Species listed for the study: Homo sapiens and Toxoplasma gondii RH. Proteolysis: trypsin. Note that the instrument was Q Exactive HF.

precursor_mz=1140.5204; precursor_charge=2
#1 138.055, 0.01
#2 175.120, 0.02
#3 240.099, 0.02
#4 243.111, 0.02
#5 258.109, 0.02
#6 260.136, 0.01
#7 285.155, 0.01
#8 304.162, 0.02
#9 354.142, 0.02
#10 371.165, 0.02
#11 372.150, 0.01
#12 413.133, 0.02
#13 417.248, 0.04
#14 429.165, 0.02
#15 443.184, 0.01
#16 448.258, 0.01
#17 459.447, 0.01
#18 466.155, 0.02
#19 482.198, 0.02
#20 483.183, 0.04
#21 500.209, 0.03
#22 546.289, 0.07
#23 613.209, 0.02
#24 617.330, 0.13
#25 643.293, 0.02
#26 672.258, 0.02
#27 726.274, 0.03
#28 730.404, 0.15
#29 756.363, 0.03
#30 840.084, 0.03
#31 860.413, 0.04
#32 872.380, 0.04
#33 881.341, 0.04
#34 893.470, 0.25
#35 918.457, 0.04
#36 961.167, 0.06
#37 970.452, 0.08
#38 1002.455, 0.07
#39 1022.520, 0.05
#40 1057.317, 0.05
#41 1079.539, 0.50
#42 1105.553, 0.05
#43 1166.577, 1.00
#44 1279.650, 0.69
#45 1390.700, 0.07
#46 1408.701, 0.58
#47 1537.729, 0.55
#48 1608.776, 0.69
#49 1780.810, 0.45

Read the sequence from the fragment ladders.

Precursor at m/z 1140.5204 and 2+, hence neutral mass 2279.026 Da.

y ladder, read from the C-terminal end, beginning with water plus a proton (19.018):
y1 175.120: +156.102 = R
y2 304.162: +129.042 = E
y3 417.248: +113.086 = L/I
y4 546.289: +129.041 = E
y5 617.330: +71.041 = A
y6 730.404: +113.074 = L/I
y7 893.470: +163.066 = Y
y8 1022.520: +129.050 = E
y9 1079.539: +57.019 = G
y10 1166.577: +87.038 = S
y11 1279.650: +113.073 = L/I
y12 1408.701: +129.051 = E
y13 1537.729: +129.028 = E
y14 1608.776: +71.047 = A
y16 1780.810: +172.034 = a gap that could be D + G
Intact peptide (MH+) less the final y ion: 499.22 = a gap, left open

b ladder, read from the N-terminal end, beginning with a proton (1.007):
b 243.111: +242.104 = a gap that could be N + Q
b 371.165: +128.054 = Q
b 500.209: +129.044 = E
b 672.258: +172.049 = a gap that could be D + G

Sequence with mass gaps: {242.104}QE{172.049}AEELSGEYLAELER. L stands for leucine or isoleucine, which have the same mass.

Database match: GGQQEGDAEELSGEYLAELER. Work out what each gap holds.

- GGQ: calculated 242.102, observed 242.104
- GD: calculated 172.048, observed 172.049
Its calculated mass is 2279.019 Da, and the precursor gives 2279.026.

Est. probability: 0.99
Fragment matches:
| m/z | ion |
|---|---|
| 1166.58 | y10 |
| 1279.65 | y11 |
| 1608.78 | y14 |
| 1408.70 | y12 |
| 1537.73 | y13 |
| 1079.54 | y9 |
| 1780.81 | y16 |
| 893.47 | y7 |
| 730.40 | y6 |
| 617.33 | y5 |
| 546.29 | y4 |
| 1390.70 | y12-H2O |
| 1022.52 | y8 |
| 483.18 | b5-NH3 |
| 417.25 | y3 |
| 500.21 | b5 |
| 726.27 | b8-NH3 |
| 371.17 | b4 |
| 672.26 | b7 |
| 482.20 | b5-H2O |
| 354.14 | b4-NH3 |
| 240.10 | internal QE-H2O |
| 243.11 | b3 |
| 304.16 | y2 |
| 175.12 | y1 |
| 258.11 | internal QE |